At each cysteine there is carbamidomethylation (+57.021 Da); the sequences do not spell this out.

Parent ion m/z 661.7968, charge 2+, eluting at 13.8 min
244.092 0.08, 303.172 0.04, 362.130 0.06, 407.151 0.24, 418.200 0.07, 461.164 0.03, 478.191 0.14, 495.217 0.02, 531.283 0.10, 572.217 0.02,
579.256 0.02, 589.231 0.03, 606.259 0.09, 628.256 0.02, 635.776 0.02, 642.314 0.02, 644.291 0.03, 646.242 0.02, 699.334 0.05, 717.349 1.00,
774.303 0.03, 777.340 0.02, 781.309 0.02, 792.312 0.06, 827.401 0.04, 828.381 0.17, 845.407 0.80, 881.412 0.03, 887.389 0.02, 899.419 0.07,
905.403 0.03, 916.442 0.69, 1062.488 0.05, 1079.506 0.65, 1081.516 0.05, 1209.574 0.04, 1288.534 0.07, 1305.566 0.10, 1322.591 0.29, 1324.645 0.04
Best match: DQYAQGELDQR
Posterior probability: 0.99
Modifications: none
Chemical formula: C54H83N17O22
Precursor error: -8.2 ppm
Bond coverage: 7 of 10
Protein match: BAR domain-containing protein (PDIGIT_LOCUS6336, A0A9W4UFD5)
Protein positions: 234-244
Organism: Periconia digitata
Precursor neutral mass: 1321.579 Da
Labelled peaks: 244.092: b2; 303.172: y2; 407.151: b3; 418.200: y3; 461.164: b4-NH3; 478.191: b4; 531.283: y4; 642.314: y5-H2O; 646.242: b6-NH3; 699.334: y6-H2O; 717.349: y6; 774.303: b7-H2O; 792.312: b7; 827.401: y7-H2O; 828.381: y7-NH3; 845.407: y7; 887.389: b8-H2O; 899.419: y8-NH3; 905.403: b8; 916.442: y8; 1062.488: y9-NH3; 1079.506: y9; 1322.591: p

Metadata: Derived from Periconia digitata. Conditions of this sample: strain: Y3 (CNCM I-4278); material: mycelium. Proteolysis was carried out with trypsin. Data were collected on timsTOF Pro.